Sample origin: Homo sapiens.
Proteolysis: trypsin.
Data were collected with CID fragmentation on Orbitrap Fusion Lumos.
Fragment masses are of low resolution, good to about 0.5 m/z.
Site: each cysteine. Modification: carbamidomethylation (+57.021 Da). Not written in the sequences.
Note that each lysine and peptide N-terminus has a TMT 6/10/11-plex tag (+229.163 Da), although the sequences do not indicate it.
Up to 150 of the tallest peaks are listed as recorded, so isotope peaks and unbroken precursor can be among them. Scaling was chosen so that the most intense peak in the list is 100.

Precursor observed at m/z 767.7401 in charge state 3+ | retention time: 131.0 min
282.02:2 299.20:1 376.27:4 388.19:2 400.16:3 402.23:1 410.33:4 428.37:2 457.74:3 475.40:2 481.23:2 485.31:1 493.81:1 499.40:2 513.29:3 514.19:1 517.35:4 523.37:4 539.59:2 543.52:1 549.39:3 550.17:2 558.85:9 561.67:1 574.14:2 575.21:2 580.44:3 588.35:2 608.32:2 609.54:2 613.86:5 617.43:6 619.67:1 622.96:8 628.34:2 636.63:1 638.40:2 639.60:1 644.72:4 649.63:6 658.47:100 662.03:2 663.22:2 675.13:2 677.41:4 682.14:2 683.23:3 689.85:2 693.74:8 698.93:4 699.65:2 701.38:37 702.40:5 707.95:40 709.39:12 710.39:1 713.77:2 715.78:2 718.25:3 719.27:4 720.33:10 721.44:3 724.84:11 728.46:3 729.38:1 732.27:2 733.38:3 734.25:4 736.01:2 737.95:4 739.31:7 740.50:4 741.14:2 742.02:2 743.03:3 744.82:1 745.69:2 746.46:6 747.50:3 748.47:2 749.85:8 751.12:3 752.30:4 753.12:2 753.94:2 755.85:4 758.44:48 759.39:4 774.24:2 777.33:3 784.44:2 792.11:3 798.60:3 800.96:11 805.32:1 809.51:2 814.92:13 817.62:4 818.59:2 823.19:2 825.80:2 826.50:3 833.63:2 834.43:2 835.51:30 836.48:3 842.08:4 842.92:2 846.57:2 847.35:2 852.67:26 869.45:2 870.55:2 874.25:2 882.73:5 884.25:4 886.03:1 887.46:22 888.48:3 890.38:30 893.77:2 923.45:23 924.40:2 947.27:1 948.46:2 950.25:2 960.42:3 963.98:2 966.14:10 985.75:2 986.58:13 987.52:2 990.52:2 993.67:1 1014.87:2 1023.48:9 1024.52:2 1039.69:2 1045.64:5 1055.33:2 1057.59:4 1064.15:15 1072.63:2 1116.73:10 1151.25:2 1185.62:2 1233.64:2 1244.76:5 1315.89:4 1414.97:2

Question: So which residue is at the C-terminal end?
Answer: The residue is arginine (R).

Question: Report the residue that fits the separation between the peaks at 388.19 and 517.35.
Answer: Observed 129.16, residue mass 129.04, matched to glutamate (E).

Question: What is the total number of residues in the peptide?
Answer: Number of residues: 20.

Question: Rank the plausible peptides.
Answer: {"TAFQGTPLAQAVEGPSENVR": "99%"}

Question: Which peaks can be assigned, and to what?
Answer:
388.19 → y3
517.35 → y4
549.39 → b3
558.85 → b9(2+)
622.96 → b10(2+)
658.47 → b11(2+)
677.41 → b4
701.38 → y6
702.40 → y6 M+1
707.95 → b12(2+)
724.84 → y14-18(2+)
758.44 → y7
759.39 → y7 M+1
800.96 → b14(2+)
835.51 → b6
836.48 → b6 M+1
887.46 → y8
888.48 → y8 M+1
986.58 → y9
987.52 → y9 M+1
1045.64 → b8
1057.59 → y10
1064.15 → b19(2+)
1116.73 → b9
1185.62 → y11
1244.76 → b10
1315.89 → b11
1414.97 → b12

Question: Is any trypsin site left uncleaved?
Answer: Missed sites: 0.

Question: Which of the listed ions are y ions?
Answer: y3, y4, y6, y7, y8, y9, y10 and y11.

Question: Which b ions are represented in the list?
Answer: b3, b4, b6, b8, b9, b10, b11, b12, b14 and b19.

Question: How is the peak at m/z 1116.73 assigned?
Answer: m/z 1116.73, ion b9, the first 9 residues (TAFQGTPLA), charge 1+.